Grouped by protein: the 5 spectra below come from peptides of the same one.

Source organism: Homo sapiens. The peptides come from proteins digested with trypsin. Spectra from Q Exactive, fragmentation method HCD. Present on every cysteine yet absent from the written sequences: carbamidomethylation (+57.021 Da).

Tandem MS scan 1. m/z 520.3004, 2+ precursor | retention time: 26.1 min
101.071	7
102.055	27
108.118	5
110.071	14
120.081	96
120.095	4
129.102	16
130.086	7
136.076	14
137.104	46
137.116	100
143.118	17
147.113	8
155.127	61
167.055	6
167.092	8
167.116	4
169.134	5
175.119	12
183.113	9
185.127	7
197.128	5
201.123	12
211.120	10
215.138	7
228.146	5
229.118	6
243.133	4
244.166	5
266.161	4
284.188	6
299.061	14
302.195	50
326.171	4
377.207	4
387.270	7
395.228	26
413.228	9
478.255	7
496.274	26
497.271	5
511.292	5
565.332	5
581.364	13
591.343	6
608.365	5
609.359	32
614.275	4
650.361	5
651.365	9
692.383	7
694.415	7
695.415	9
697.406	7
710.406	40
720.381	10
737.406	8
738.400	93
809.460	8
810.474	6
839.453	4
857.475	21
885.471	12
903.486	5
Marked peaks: imm. E at 102.055 | imm. F at 120.081 | y1-H2O at 137.116 | y1 at 155.127 | internal TL-H2O at 197.128 | internal LD-CO at 201.123 | internal TL at 215.138 | internal LD at 229.118 | internal LE at 243.133 | y2 at 302.195 | b3 at 395.228 | y3-H2O at 413.228 | b4 at 496.274 | parent-H2O++ at 511.292 | a5 at 581.364 | b5-H2O at 591.343 | b5 at 609.359 | a6 at 710.406 | b6 at 738.400 | a7 at 857.475 | b7 at 885.471
Leading candidate: R(+10)LDTLEFK(+8) (prob. 99%)

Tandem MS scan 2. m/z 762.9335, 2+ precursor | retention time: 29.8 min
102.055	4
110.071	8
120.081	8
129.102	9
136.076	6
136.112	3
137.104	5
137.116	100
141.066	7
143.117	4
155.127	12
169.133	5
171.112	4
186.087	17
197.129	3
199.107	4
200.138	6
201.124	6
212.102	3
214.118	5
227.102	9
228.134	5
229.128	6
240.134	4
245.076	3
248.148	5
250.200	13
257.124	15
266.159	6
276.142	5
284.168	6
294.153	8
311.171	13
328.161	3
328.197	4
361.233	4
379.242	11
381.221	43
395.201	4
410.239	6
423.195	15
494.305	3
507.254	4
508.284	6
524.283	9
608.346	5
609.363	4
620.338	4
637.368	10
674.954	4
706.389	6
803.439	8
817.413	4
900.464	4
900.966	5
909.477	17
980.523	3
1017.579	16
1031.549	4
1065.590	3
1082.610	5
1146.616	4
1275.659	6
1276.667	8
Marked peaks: imm. E at 102.055 | y1-H2O at 137.116 | y1 at 155.127 | b2 at 250.200 | y2-H2O at 266.159 | y2 at 284.168 | internal PVN at 311.171 | internal NVN at 328.161 | b3-H2O at 361.233 | b3 at 379.242 | y3 at 381.221 | internal K(+8)EE at 395.201 | internal PVNV at 410.239 | y4 at 494.305 | b4 at 508.284 | internal PVNVN at 524.283 | y5 at 608.346 | internal PVNVNI at 637.368 | y12++ at 706.389 | y9 at 1017.579 | b9 at 1031.549 | y10 at 1146.616 | y11 at 1275.659 | y11 iso1 at 1276.667
Leading candidate: IK(+8)EEPVNVNIPEK(+8) (prob. 99%)

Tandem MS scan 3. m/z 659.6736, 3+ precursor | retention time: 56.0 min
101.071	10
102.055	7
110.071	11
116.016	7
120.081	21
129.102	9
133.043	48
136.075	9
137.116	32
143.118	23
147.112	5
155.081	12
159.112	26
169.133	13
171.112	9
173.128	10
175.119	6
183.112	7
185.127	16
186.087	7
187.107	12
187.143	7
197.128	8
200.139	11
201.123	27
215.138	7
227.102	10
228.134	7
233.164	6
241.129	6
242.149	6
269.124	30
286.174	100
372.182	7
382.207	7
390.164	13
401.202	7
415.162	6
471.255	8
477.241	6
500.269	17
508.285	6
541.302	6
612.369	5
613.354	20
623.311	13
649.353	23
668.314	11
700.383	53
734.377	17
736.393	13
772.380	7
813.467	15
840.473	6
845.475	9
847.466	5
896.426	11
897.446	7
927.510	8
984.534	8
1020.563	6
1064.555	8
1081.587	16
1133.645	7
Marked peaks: imm. E at 102.055 | imm. C(cam) at 133.043 | y1 at 185.127 | a2 at 201.123 | internal PGN at 269.124 | y2 at 286.174 | internal PGNL at 382.207 | y3 at 401.202 | b4-NH3 at 477.241 | y4 at 500.269 | internal LK(+8)EE at 508.285 | y5 at 613.354 | b5 at 623.311 | y6 at 700.383 | b6 at 736.393 | y7 at 813.467 | b7 at 896.426 | y8 at 927.510 | y9 at 984.534 | y10-NH3 at 1064.555 | y10 at 1081.587
Leading candidate: DLK(+8)EELCPGNLSLVDTR(+10) (prob. 99%)

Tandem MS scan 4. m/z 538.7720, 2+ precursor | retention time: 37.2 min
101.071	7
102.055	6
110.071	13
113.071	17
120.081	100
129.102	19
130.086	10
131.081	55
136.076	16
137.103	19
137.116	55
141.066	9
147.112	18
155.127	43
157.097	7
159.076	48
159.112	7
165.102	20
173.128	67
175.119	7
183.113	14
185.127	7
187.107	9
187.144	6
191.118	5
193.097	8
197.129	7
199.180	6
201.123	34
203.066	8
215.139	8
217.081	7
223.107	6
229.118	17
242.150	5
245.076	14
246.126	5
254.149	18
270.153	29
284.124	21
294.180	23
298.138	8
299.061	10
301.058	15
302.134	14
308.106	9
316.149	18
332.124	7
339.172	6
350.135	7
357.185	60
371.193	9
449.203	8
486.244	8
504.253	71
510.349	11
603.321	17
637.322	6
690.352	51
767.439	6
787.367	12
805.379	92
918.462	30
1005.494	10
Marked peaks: imm. F at 120.081 | a2 at 131.081 | y1-H2O at 137.116 | b2-H2O at 141.066 | y1 at 155.127 | b2 at 159.076 | internal SV-CO at 159.112 | internal SL-CO at 173.128 | internal SL-H2O at 183.113 | internal SV at 187.107 | internal SL at 201.123 | internal DS at 203.066 | internal LD at 229.118 | b3-H2O at 254.149 | y2 at 270.153 | internal DSV-H2O at 284.124 | internal SLD-H2O at 298.138 | internal DSV at 302.134 | internal SLD at 316.149 | internal FSD-H2O at 332.124 | y3-H2O at 339.172 | internal FSD at 350.135 | y3 at 357.185 | internal DSVF at 449.203 | y4-H2O at 486.244 | y4 at 504.253 | y5 at 603.321 | y6 at 690.352 | y7-H2O at 787.367 | y7 at 805.379 | y8 at 918.462 | y9 at 1005.494
Leading candidate: ASLDSVFSDK(+8) (prob. 99%)

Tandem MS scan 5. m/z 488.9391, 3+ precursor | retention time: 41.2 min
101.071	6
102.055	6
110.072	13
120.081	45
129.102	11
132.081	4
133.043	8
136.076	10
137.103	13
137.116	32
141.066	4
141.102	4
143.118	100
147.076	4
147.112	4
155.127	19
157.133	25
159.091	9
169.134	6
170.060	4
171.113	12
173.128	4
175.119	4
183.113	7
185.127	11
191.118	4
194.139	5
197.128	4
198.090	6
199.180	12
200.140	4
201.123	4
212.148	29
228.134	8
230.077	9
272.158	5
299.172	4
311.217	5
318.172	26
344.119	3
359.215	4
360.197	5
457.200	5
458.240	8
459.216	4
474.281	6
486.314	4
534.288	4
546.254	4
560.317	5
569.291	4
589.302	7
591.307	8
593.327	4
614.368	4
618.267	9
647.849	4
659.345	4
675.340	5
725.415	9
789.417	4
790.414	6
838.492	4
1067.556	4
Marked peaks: imm. Y at 136.076 | y1-H2O at 137.116 | a2 at 143.118 | y1 at 155.127 | b2 at 171.113 | y2-H2O at 194.139 | y2 at 212.148 | y3 at 311.217 | internal NDN at 344.119 | internal LNDN at 457.200 | y4 at 474.281 | y9++ at 534.288 | b10-NH3++ at 569.291 | y5 at 589.302 | y10++ at 591.307 | y11++ at 647.849 | y6 at 725.415 | y7 at 838.492 | y9 at 1067.556
Leading candidate: GILNDNIK(+8)DYVGK(+8) (prob. 99%)

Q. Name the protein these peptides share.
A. Lysine-specific demethylase RSBN1L (RSBN1L, Q6PCB5).

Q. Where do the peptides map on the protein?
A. GILNDNIKDYVGK (294-306), RLDTLEFK (339-346), ASLDSVFSDK (733-742), IKEEPVNVNIPEK (762-774), DLKEELCPGNLSLVDTR (812-828).

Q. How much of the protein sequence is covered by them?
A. 61 of 846 residues, which is 7%.